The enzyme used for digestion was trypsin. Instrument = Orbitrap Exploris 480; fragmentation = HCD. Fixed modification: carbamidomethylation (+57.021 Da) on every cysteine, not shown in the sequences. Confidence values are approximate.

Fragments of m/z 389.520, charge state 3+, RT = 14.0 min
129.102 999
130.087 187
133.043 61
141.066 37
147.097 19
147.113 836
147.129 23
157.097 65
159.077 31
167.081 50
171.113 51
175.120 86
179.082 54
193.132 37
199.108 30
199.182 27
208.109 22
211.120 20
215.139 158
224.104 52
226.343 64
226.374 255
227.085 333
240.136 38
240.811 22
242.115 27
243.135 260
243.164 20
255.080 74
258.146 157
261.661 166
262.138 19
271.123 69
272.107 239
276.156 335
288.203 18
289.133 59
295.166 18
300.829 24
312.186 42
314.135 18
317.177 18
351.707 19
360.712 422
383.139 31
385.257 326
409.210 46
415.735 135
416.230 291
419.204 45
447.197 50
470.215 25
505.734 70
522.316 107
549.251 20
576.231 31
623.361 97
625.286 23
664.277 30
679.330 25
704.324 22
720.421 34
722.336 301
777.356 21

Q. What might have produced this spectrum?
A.
1) GVCKPSEFDK (probable, 90%)

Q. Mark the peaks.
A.
147.113,y1+ +K
262.138,y2+ +D
409.210,y3+ +F
625.286,y5+ +SE
722.336,y6+ +P
505.734,y8++ +CK
157.097,b2+ +GV
130.087,y1-NH3+
704.324,y6-H2O+
129.102,a2+
289.133,a3+
314.135,int(PSE)
576.231,int(PSEFD)
133.043,immonium C(cam)

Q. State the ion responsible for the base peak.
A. At m/z 129.102: a2+, corresponding to the first 2 residues (GV), charge 1+, minus CO.

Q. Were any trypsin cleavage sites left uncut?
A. No site was missed.

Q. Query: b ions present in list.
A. b2.